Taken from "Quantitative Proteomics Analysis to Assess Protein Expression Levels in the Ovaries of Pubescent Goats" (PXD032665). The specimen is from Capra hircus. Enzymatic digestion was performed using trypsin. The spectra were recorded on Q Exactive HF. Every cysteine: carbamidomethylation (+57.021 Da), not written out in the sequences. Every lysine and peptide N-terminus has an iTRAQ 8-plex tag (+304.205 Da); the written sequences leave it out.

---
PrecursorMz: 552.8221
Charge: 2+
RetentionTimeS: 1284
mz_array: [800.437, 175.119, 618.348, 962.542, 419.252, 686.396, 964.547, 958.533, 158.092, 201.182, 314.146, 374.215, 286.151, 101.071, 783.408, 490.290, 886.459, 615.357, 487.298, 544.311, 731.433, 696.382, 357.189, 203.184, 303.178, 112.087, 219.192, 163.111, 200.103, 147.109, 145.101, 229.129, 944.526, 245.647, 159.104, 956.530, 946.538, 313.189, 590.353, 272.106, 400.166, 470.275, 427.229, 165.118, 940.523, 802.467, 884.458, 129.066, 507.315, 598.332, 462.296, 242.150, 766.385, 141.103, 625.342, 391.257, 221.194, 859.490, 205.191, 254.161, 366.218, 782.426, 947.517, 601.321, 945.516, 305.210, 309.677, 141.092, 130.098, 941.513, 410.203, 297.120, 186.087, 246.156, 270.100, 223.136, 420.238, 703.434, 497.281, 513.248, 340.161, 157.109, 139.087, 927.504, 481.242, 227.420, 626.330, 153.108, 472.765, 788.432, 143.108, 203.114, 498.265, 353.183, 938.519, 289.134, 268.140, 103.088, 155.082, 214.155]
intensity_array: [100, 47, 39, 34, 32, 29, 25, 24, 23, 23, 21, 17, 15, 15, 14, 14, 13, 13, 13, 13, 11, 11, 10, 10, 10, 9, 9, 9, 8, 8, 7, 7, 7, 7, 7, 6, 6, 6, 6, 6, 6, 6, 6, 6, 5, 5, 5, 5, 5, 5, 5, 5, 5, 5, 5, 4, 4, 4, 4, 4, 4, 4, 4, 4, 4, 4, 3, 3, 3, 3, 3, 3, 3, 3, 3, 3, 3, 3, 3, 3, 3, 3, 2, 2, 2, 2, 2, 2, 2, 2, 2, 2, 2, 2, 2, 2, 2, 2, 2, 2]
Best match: NAQLAGAR
Estimated confidence: confident, 99%
Modified residues: only the fixed ones
Formula: C39[13C]7H81N16[15N]O14
Error: -5.2 ppm
Explained intensity: 43%
Measured neutral mass: 1103.630 Da
Assignments: 175.119 y1, 246.156 y2, 303.178 y3, 374.215 y4, 487.298 y5, 615.357 y6, 686.396 y7, 419.252 b1, 490.290 b2, 618.348 b3, 731.433 b4, 802.467 b5, 859.490 b6, 157.109 y1-H2O, 158.092 y1-NH3, 229.129 y2-NH3, 286.151 y3-NH3, 357.189 y4-NH3, 470.275 y5-NH3, 598.332 y6-NH3, 601.321 b3-NH3, 391.257 a1, 462.296 a2, 590.353 a3, 544.311 precursor-NH3++, 200.103 internal AGA, 242.150 internal LAG, 313.189 internal AQL, 101.071 Q immonium, 112.087 R-NH3 immonium, 305.210 cleaved tag